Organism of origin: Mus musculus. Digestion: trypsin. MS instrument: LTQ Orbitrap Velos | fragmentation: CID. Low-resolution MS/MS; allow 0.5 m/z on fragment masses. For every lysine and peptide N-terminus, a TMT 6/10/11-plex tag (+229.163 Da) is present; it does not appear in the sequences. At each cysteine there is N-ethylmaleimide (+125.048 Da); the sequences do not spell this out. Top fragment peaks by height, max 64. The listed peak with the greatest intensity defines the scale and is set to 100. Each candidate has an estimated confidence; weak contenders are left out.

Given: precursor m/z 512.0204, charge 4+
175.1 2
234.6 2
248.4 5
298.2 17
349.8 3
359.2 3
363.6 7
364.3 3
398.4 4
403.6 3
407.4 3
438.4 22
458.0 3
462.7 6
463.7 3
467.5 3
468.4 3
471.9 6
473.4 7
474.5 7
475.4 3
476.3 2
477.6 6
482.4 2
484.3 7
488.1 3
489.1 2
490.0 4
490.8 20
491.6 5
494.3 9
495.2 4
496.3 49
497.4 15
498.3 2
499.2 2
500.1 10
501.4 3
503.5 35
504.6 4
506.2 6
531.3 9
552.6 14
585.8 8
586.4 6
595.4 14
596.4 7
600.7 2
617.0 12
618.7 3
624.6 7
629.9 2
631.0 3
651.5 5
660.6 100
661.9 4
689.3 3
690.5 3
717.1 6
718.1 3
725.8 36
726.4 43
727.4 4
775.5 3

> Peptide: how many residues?
Peptide length = 13 residues.

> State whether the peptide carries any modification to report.
No reportable modification.

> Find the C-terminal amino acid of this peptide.
Arginine, symbol R.

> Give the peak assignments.
y(1) (175.1); y(5) 2+ (438.4); y(7) 2+ (552.6); y(8) 2+ (617.0); y(9) 2+ (660.6); y(10) 2+ (725.8); b(1) (359.2); b(3) (595.4); b(3) 2+ (298.2); b(4) (726.4); b(3) isotope (596.4); b(4) isotope (727.4)

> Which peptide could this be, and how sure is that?
EHVMSEIDNNKDR
P(correct): 0.99

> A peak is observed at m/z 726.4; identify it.
m/z 726.4 is identified as b(4), representing the first 4 residues (EHVM), charge 1+.

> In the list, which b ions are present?
b1, b3 and b4.

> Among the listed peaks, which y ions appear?
y1, y5, y7, y8, y9 and y10.